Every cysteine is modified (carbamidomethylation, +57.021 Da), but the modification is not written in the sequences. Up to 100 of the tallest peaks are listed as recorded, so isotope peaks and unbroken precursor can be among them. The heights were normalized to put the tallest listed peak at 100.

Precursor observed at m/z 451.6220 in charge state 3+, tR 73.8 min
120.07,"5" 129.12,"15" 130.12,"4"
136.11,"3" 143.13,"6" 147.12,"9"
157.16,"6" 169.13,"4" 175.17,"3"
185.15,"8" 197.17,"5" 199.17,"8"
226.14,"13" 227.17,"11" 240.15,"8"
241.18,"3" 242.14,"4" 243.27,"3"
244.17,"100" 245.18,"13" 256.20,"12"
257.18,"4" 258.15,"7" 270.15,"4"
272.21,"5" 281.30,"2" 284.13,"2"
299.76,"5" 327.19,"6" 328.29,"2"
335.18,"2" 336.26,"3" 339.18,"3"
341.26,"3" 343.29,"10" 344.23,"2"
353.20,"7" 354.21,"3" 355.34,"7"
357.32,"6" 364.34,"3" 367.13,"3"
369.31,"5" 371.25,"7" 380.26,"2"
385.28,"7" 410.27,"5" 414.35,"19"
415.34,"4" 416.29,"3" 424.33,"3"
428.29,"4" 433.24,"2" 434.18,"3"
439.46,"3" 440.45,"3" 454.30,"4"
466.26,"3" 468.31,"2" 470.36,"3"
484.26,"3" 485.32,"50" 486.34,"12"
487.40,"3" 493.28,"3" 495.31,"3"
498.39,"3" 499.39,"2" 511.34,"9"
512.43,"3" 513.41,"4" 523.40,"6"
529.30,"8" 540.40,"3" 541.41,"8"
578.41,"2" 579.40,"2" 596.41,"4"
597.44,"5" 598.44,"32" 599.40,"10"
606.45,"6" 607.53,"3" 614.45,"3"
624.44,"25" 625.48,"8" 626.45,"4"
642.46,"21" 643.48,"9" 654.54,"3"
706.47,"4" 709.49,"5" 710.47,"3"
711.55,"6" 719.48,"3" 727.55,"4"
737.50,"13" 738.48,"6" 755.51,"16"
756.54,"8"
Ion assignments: 129.12 (y1-H2O) | 147.12 (y1) | 226.14 (y2-H2O) | 244.17 (y2) | 258.15 (b2) | 343.29 (y3) | 371.25 (b3) | 414.35 (y4) | 415.34 (y4 isotope) | 485.32 (y5) | 486.34 (y5 isotope) | 511.34 (b5-H2O) | 512.43 (b5-H2O isotope) | 529.30 (b5) | 598.44 (y6) | 599.40 (y6 isotope) | 624.44 (b6-H2O) | 625.48 (b6-H2O isotope) | 642.46 (b6) | 643.48 (b6 isotope) | 711.55 (y7) | 737.50 (b7-H2O) | 755.51 (b7) | 756.54 (b7 isotope)
Likeliest peptide: EKLTGLLLAAVPK (confidence 0.99)
Mods: none; Molecular formula: C63H113N15O17; Explained intensity: 56%; Bonds covered: 10 of 12; Protein: Leucine rich repeat-containing protein (TGME49_283860, S8GQV9); Species: Toxoplasma gondii

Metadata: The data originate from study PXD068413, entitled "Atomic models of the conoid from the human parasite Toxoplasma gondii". Source species: Toxoplasma gondii. Protease: trypsin. Note that the instrument was Orbitrap Eclipse. Expect fragment mass errors of up to 0.5 m/z.